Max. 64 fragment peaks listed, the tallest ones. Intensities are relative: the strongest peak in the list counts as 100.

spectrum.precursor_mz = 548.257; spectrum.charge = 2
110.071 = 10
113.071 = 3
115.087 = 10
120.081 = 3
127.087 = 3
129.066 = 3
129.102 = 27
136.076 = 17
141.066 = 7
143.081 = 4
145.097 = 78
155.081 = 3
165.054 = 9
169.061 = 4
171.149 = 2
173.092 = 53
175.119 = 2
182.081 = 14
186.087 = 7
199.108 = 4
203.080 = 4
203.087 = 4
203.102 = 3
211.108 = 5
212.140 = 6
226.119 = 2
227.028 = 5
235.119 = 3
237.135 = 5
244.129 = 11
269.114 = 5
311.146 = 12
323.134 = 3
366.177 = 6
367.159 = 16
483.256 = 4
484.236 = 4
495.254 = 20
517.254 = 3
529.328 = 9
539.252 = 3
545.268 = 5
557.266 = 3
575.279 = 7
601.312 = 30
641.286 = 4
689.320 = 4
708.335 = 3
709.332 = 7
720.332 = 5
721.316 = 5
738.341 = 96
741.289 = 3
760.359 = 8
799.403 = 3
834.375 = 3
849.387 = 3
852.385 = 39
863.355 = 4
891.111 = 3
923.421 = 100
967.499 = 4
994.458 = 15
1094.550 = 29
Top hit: TAANPRESSY
Match probability: 0.99
Other contenders: none
Chemical formula: C45H70N14O18
Explained intensity: 61%
Bonds covered: 7 of 9
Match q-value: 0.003
Protein match: Legumain (LGMN, Q99538)
Position in protein: 208-217
Precursor neutral mass: 1094.499 Da
Assignments:
internal AA-CO 115.09
imm. Y 136.08
internal AA 143.08
a2 145.10
b2-H2O 155.08
b2 173.09
y1 182.08
internal AN 186.09
b3-H2O 226.12
b3 244.13
y2 269.11
parent-H2O++ 539.25
internal PRESS 557.27
y5 641.29
y6-H2O 720.33
y6-NH3 721.32
y6 738.34
y7-H2O 834.38
y7 852.39
y8 923.42
y9 994.46

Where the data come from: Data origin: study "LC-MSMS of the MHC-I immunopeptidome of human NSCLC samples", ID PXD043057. The sample analysed here came from Homo sapiens. Note that the peptides were measured with no protease digestion. What were the spectra measured on? orbitrap.